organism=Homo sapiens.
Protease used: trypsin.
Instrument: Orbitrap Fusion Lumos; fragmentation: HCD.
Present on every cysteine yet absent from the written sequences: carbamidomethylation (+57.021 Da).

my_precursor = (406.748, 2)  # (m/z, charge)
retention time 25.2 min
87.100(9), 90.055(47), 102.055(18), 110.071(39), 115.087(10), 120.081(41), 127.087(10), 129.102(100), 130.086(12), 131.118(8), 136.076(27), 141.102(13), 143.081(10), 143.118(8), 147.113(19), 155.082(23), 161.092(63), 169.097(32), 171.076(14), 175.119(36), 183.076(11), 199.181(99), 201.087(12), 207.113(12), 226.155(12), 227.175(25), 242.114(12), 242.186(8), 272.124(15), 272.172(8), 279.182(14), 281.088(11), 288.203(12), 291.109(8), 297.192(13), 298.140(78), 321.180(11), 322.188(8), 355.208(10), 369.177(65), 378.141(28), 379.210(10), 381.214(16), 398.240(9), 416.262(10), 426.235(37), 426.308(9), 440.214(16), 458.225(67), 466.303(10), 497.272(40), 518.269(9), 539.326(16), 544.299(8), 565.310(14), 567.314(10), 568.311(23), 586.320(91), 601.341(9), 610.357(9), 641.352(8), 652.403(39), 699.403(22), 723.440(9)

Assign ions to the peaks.
90.06 y1+, 161.09 y2+, 458.23 y5+, 586.32 y6+, 699.40 y7+, 227.18 b2+, 652.40 b6+, 723.44 b7+, 143.08 y2-H2O+, 272.12 y3-H2O+, 440.21 y5-H2O+, 568.31 y6-H2O+, 199.18 a2+, 297.19 KPA internal, 298.14 PAE internal, 369.18 PAEA internal, 426.24 KPAE internal, 102.06 E immonium

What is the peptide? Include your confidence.
LLKPAEAA
Certainty: 98%

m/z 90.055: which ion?
m/z 90.055 is assigned as y1+, that is, the last residue (A), charge 1+.

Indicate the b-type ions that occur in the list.
b2, b6 and b7.

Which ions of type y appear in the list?
y1, y2, y5, y6 and y7.